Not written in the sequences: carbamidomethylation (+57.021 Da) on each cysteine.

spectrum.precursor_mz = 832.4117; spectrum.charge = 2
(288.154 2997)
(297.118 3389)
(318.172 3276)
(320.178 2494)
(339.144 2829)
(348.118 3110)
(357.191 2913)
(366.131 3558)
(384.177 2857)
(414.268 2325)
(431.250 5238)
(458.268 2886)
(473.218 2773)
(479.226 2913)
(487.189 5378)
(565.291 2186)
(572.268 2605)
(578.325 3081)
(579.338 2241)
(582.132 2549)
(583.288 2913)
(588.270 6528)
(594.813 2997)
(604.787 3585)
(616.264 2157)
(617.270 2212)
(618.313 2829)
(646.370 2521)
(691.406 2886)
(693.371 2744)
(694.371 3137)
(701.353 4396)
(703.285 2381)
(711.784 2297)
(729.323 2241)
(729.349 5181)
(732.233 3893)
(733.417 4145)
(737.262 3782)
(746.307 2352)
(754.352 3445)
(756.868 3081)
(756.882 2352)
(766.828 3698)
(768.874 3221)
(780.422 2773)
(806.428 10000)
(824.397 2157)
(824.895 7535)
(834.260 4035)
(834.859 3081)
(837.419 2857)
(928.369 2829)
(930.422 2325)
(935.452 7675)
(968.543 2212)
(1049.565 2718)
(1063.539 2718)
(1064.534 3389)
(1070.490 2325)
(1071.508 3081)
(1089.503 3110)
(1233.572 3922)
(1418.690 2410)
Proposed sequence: YDSLHLEDLFIGNK (almost certain)
PTMs: none; Calculated monoisotopic mass: 1662.8253 Da; Intensity explained: 26%; Bonds covered: 9 of 13; Order taken from the database: Y1-D2, L4-H5, G12-K14
Assigned peaks:
y7	806.428
a5	588.270
y4	431.250
b6	729.349
a6	701.353
b10	1233.572
b3	366.131
y3	318.172
b3-H2O	348.118
y5	578.325
y6	691.406
y12++	693.371
b5	616.264

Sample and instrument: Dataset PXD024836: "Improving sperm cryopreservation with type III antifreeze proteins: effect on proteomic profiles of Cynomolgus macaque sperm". Experimental condition: organism: Macaca fascicularis; material: sperm. Peptides were produced with trypsin as the protease. Acquired on timsTOF Pro.